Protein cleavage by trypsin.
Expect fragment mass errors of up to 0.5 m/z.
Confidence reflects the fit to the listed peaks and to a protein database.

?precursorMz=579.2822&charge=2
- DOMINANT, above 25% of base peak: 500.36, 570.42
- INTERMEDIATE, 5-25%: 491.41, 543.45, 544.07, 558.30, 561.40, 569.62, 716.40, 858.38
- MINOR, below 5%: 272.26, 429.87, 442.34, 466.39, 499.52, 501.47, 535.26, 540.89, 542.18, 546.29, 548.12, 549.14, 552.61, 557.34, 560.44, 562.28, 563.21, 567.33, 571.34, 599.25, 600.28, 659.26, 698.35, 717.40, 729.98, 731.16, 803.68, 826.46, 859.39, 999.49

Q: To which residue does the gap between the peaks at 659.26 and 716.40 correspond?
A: The match is glycine (G): gap 57.14, residue mass 57.02.

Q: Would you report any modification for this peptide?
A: No reportable modification.

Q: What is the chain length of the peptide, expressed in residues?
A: 11 amino acid residues.

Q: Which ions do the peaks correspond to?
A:
m/z 558.30: y_5
m/z 659.26: y_6
m/z 716.40: y_7
m/z 999.49: y_9
m/z 500.36: y_9 2+
m/z 442.34: b_4
m/z 826.46: b_8
m/z 698.35: y_7-H2O
m/z 570.42: precursor-H2O 2+
m/z 717.40: y_7 isotope

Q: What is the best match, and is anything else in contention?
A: GTPWGTPEQGK
Probability: 99%

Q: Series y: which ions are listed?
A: y5, y6, y7 and y9.

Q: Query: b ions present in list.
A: b4 and b8.

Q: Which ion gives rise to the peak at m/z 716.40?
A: Identity of m/z 716.40: y_7 - the last 7 residues (GTPEQGK), charge 1+.